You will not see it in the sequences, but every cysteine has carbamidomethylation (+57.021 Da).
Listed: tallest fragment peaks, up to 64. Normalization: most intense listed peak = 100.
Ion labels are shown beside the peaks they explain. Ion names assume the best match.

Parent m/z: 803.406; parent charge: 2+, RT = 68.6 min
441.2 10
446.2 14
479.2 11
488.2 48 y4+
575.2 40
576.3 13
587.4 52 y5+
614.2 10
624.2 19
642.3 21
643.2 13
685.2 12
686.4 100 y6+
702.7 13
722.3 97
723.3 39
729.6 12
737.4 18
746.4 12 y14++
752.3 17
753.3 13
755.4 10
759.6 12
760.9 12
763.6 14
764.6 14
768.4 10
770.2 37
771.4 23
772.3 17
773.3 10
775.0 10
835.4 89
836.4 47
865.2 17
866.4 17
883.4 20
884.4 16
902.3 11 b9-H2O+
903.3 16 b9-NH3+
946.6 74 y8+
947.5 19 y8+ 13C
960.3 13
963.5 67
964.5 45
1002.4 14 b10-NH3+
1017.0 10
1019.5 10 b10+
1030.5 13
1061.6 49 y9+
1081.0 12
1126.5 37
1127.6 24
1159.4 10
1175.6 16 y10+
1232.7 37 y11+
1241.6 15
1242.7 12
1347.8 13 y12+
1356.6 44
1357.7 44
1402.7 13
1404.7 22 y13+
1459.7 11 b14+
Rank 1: NSGDGNDFIVVELVK, 0.99
Theoretical neutral mass: 1604.8046 Da; Explained intensity: 31%; Bond coverage: 11 of 14; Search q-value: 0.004; Precursor neutral mass: 1604.797 Da; Termini: one end was not made by the enzyme

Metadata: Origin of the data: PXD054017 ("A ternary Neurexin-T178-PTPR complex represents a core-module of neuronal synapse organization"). Species in the dataset: Mus musculus and Rattus norvegicus. Sample conditions: material: brain membrane fraction; treatment: affinity purification with anti-NXPH3; method: Orbitrap Elite, CID top10. Digest: trypsin. Fragmentation was done with CID. Fragment tolerance: 0.5 m/z.